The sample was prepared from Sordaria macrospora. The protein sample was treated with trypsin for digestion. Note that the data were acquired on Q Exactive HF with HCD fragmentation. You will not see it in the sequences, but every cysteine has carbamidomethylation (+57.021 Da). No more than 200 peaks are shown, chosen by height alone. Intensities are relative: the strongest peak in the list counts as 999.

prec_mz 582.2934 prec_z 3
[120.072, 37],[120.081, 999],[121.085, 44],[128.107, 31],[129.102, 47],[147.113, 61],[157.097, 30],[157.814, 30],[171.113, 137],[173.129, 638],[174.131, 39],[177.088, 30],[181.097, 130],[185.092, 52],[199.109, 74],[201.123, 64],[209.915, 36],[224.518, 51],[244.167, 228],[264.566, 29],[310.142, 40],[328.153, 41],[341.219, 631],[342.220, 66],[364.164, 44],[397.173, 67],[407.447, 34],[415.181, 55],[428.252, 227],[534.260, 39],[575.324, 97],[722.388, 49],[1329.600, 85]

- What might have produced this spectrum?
  TVPTESFFNFFSPPK
Reliability: 0.99

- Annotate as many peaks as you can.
  Imm-F 120.081, Imm-F iso1 121.085, y1-H2O 129.102, y1 147.113, int SP-CO 157.097, y3++ 171.113, a2 173.129, a2 iso1 174.131, int PT-H2O 181.097, int SP 185.092, int PT 199.109, b2 201.123, y2 244.167, int PTE-H2O 310.142, int PTE 328.153, y3 341.219, y3 iso1 342.220, int PTES 415.181, y4 428.252, y5 575.324, y6 722.388